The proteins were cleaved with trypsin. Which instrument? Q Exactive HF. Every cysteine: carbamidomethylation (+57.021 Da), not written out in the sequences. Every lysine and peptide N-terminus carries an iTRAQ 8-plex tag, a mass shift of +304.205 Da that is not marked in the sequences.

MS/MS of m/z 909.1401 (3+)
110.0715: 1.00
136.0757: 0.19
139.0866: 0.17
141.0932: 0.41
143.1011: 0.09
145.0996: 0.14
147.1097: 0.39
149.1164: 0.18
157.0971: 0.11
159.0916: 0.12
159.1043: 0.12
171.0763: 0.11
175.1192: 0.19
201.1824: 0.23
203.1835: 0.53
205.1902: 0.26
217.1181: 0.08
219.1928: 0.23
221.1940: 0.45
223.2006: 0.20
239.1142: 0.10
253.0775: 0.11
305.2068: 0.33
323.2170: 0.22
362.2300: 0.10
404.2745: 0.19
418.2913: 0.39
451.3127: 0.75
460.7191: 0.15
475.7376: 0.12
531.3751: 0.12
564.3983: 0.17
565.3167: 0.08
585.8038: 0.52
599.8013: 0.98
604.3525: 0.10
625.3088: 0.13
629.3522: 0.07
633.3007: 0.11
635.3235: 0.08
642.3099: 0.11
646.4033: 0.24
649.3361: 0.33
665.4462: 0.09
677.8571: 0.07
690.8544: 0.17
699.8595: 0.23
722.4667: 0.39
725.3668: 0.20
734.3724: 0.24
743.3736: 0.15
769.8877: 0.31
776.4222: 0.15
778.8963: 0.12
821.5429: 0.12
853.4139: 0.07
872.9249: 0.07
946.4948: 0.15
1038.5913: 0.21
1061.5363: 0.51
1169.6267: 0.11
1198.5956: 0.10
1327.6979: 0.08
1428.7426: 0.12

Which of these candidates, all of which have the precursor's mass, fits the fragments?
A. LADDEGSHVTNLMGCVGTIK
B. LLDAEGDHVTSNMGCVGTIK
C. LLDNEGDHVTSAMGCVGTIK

Candidate C. The b and y ion matches total 12 for A, 12 for B and 20 for C.

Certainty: very strong, 99%
Ions assigned:
451.3127 y1
564.3983 y2
665.4462 y3
722.4667 y4
821.5429 y5
1038.5913 y7
1169.6267 y8
1327.6979 y10
1428.7426 y11
418.2913 b1
531.3751 b2
646.4033 b3
1061.5363 b7
1198.5956 b8
599.8013 b8++
649.3361 b9++
699.8595 b10++
743.3736 b11++
778.8963 b12++
872.9249 b14++
690.8544 b10-H2O++
734.3724 b11-H2O++
769.8877 b12-H2O++
157.0971 int(VG)
110.0715 Imm-H